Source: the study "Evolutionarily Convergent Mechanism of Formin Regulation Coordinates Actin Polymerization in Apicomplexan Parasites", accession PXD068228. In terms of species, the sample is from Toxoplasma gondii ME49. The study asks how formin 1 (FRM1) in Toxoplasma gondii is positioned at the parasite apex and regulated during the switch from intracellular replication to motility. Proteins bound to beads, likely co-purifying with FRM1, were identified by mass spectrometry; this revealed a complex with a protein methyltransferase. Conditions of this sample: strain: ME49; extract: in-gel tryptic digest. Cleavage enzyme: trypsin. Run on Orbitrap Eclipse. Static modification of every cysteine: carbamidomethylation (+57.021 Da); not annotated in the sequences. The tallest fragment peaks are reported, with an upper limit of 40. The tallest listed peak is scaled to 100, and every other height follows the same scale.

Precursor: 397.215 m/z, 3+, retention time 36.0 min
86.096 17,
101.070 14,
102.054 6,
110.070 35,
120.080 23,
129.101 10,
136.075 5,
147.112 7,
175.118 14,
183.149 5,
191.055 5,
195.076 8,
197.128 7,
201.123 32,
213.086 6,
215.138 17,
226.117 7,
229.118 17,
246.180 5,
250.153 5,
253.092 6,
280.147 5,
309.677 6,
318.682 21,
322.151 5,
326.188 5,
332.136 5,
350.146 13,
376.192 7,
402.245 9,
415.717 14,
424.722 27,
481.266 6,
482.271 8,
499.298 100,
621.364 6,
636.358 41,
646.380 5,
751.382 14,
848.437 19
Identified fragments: 175.12 y1+; 402.25 y3+; 499.30 y4+; 250.15 y4++; 636.36 y5+; 318.68 y5++; 751.38 y6+; 376.19 y6++; 848.44 y7+; 424.72 y7++; 481.27 y8++; 229.12 b2+; 482.27 y4-NH3+; 415.72 y7-H2O++; 201.12 a2+; 213.09 PD internal; 253.09 DH internal; 350.15 PDH internal; 86.10 imm. L/I; 102.05 imm. E; 110.07 imm. H
Top hit: VELPDHPLNR - 0.99
PTMs: none | Chemical formula: C52H84N16O16 | Cleavages seen: 7 of 9 | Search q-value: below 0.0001 | Neutral mass: 1188.623 Da | Stretches of unproven order: V1-E2, L8-N9